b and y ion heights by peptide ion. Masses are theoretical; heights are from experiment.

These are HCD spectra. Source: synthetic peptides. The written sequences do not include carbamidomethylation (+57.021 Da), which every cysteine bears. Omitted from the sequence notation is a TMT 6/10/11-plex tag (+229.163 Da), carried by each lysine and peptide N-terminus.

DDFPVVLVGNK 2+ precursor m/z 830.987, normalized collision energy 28
(345.1971, 18) <b1>
(376.2757, 14) <y1>
(460.2241, 100) <b2>
(490.3187, 8) <y2>
(527.8447, 1) <y8^2>
(547.3401, 49) <y3>
(607.2925, 58) <b3>
(646.4086, 24) <y4>
(704.3453, 7) <b4>
(759.4926, 30) <y5>
(803.4137, 20) <b5>
(858.5610, 15) <y6>
(902.4821, 26) <b6>
(957.6295, 3) <y7>
(1015.5662, 18) <b7>
(1054.6823, 44) <y8>
(1114.6345, 19) <b8>
(1171.6560, 3) <b9>
(1201.7506, 36) <y9>
(1285.6990, 4) <b10>
(1316.7776, 5) <y10>

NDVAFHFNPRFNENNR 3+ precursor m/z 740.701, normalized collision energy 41
(175.1190, 49) <y1>
(289.1619, 7) <y2>
(344.2131, 17) <b1>
(403.2048, 22) <y3>
(457.2401, 15) <b6^2>
(459.2401, 91) <b2>
(475.2336, 2) <y7^2>
(523.7599, 9) <y8^2>
(530.7743, 2) <b7^2>
(532.2474, 5) <y4>
(558.3085, 51) <b3>
(587.7958, 7) <b8^2>
(629.3456, 100) <b4>
(646.2903, 11) <y5>
(654.3156, 5) <y10^2>
(722.8451, 7) <y11^2>
(776.4140, 77) <b5>
(793.3588, 20) <y6>
(796.3793, 4) <y12^2>
(831.8978, 4) <y13^2>
(844.9284, 2) <b12^2>
(881.4321, 16) <y14^2>
(909.4497, 2) <b13^2>
(913.4730, 7) <b6>
(1023.4926, 4) <b15^2>
(1060.5414, 3) <b7>
(1174.5842, 3) <b8>

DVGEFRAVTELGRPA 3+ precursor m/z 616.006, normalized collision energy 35
(187.1077, 33) <y2>
(345.1971, 17) <b1>
(467.2532, 17) <b6^2>
(501.2870, 8) <b3>
(513.3143, 17) <y5>
(608.8435, 100) <y11^2>
(630.3297, 67) <b4>
(667.3511, 25) <b10^2>
(723.8931, 8) <b11^2>
(743.4046, 17) <y7>
(751.4097, 33) <y14^2>
(752.4039, 17) <b12^2>
(842.4730, 8) <y8>
(913.5101, 17) <y9>

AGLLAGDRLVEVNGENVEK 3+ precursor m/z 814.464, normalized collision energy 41
(301.2073, 42) <b1>
(358.2288, 45) <b2>
(376.2757, 100) <y1>
(471.3128, 63) <b3>
(492.2954, 22) <b8^2>
(505.3183, 60) <y2>
(584.3969, 60) <b4>
(604.3867, 17) <y3>
(655.4340, 34) <b5>
(662.8929, 17) <b11^2>
(712.4555, 10) <b6>
(718.4297, 25) <y4>
(807.9543, 13) <y12^2>
(827.4824, 28) <b7>
(862.4807, 10) <b15^2>
(904.4937, 15) <y6>
(1018.5367, 11) <y7>

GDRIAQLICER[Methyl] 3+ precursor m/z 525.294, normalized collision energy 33
(189.1346, 95) <y1>
(279.6635, 47) <b3^2>
(296.1496, 9) <y4^2>
(318.1772, 9) <y2>
(371.7241, 16) <b5^2>
(402.2186, 32) <b2>
(435.7534, 26) <b6^2>
(478.2079, 51) <y3>
(492.2954, 45) <b7^2>
(548.8375, 68) <b8^2>
(586.8320, 66) <y9^2>
(591.2919, 69) <y4>
(628.8528, 51) <b9^2>
(693.3741, 100) <b10^2>
(704.3760, 58) <y5>
(832.4346, 28) <y6>
(903.4717, 22) <y7>
(1016.5557, 11) <y8>

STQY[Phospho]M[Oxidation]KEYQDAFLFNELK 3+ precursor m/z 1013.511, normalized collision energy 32
(317.2022, 31) <b1>
(376.2757, 97) <y1>
(418.2499, 20) <b2>
(489.3598, 60) <y2>
(546.3085, 13) <b3>
(618.4024, 30) <y3>
(647.3193, 8) <b6^2>
(711.8406, 38) <b7^2>
(732.4453, 65) <y4>
(789.3381, 5) <b4>
(793.3723, 25) <b8^2>
(857.4016, 23) <b9^2>
(879.5137, 100) <y5>
(914.9151, 89) <b10^2>
(950.4337, 34) <b11^2>
(1023.9678, 42) <b12^2>
(1052.0800, 11) <y13^2>
(1080.5099, 38) <b13^2>
(1139.6663, 32) <y7>
(1154.0441, 8) <b14^2>
(1210.7034, 83) <y8>
(1211.0656, 10) <b15^2>
(1275.5868, 13) <b16^2>
(1325.7302, 18) <y9>
(1453.7888, 9) <y10>